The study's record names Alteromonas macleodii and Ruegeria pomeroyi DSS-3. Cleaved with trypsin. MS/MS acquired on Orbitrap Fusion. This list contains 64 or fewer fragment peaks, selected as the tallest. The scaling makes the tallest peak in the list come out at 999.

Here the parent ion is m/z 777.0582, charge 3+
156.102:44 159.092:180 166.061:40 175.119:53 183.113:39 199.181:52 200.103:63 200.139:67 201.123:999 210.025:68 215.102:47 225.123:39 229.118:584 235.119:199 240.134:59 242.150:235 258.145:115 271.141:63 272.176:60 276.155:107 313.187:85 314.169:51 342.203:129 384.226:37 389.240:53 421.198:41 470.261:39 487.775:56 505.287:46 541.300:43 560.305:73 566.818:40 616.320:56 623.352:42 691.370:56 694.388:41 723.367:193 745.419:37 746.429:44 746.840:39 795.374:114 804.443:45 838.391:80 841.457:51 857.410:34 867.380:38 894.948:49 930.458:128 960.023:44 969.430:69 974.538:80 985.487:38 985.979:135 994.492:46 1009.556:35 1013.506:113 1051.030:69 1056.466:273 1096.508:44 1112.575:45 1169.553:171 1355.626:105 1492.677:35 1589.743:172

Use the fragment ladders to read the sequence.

Precursor: m/z 777.0582; charge: 3+; neutral mass: 2328.153 Da.

y series (read from the C-terminus; start 19.018, water plus a proton):
y2 276.155: +257.137 = a gap, perhaps E + K, or R + T
y3 389.240: +113.085 = L/I
y5 560.305: +171.065 = a gap, perhaps G + N
y6 723.367: +163.062 = Y
y7 838.391: +115.024 = D
y8 969.430: +131.039 = M
y9 1056.466: +87.036 = S
y10 1169.553: +113.087 = L/I
y11 1355.626: +186.073 = W
y12 1492.677: +137.051 = H
y13 1589.743: +97.066 = P
Delta (MH+ - last y): 739.42 = an open gap

b ions read from the N-terminal end; the starting point is a proton (1.007):
b2 229.118: +228.111 = a gap, perhaps D + L/I, or E + V, or M + P
b3 342.203: +113.085 = L/I
b4 470.261: +128.058 = Q
b5 541.300: +71.039 = A
b? 974.538: +433.238 = an open gap

The complement of y 1589.743 lies 199.12 from b 541.300: a gap, perhaps A + K

Partial sequence: [gap 228.111]LQA[gap 199.12]PHWLSMDY[gap 171.065]L[gap 257.137]. Leu and Ile weigh the same, so both are written L.

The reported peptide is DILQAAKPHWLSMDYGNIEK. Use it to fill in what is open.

228.111 Da is DI, whose residues add up to 228.111.
199.12 Da is AK, whose residues add up to 199.132.
171.065 Da is GN, whose residues add up to 171.064.
257.137 Da is EK, whose residues add up to 257.138.
Whole peptide: calculated 2328.157 Da, measured 2328.153.

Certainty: 99%
Fragment ions: y2 +EK 276.16, y3 +I 389.24, y5 +GN 560.31, y6 +Y 723.37, y7 +D 838.39, y8 +M 969.43, y9 +S 1056.47, y10 +L 1169.55, y11 +W 1355.63, y12 +H 1492.68, y12 2+ 746.84, y13 +P 1589.74, y13 2+ 795.37, y15 2+ +AK 894.95, y16 2+ +A 930.46, y17 2+ +Q 994.49, y18 2+ +L 1051.03, b2 +DI 229.12, b3 +L 342.20, b4 +Q 470.26, b5 +A 541.30, b9 974.54, b9 2+ 487.78, y2-H2O 258.15, y17-H2O 2+ 985.49, y17-NH3 2+ 985.98, a2 201.12, int(QA) 200.10, int(AK) 200.14, int(PH) 235.12, int(LQ) 242.15, int(QAA) 271.14, int(LQA) 313.19, int(LQAA) 384.23, int(PHW) 421.20, imm W 159.09